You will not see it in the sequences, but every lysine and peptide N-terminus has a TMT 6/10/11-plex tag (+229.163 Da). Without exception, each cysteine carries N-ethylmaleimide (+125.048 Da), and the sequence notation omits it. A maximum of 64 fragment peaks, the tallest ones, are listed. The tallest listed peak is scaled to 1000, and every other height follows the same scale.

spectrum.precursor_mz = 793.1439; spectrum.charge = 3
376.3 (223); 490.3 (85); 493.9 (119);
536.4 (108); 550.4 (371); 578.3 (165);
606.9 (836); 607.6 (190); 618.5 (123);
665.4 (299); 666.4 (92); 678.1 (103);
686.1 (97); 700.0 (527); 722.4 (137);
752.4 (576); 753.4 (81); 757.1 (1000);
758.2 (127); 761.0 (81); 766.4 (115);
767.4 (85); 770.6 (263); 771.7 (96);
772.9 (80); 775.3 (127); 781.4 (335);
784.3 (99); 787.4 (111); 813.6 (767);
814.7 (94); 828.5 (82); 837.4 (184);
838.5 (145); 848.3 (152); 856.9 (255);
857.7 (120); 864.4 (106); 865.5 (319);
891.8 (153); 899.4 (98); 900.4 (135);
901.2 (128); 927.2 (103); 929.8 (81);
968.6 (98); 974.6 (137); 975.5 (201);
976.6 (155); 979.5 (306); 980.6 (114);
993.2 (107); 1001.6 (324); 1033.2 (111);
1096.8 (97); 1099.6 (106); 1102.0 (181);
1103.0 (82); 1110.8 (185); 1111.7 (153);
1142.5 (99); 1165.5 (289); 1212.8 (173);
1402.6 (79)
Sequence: KQITGLLWNLSSSDK
Reliability: near certain
Modifications: only the fixed ones | Elemental formula: C99[13C]12H184N23[15N]3O30 | Precursor mass error: +4.8 ppm | Share of listed intensity explained: 60% | Cleavages seen: 10 of 14 | Protein: Plakophilin-2 (Pkp2, Q9CQ73) | Organism: Mus musculus | Order taken from the database: K1-I3, T4-G5, S13-D14
Ion assignments: 376.3 [y1] | 578.3 [y3] | 665.4 [y4] | 752.4 [y5] | 865.5 [y6] | 979.5 [y7] | 490.3 [y7++] | 1165.5 [y8] | 775.3 [y12++] | 828.5 [b3] | 493.9 [b5++] | 1099.6 [b6] | 550.4 [b6++] | 1212.8 [b7] | 606.9 [b7++] | 700.0 [b8++] | 757.1 [b9++] | 813.6 [b10++] | 856.9 [b11++] | 900.4 [b12++] | 1001.6 [b14++] | 968.6 [b5-H2O] | 787.4 [prec-H2O+++] | 666.4 [y4 iso1] | 753.4 [y5 iso1] | 980.6 [y7 iso1]

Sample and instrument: The sample comes from Mus musculus. Protease: trypsin. Measured on LTQ Orbitrap Velos (CID). Fragments were measured at unit resolution, so match them within 0.5 m/z.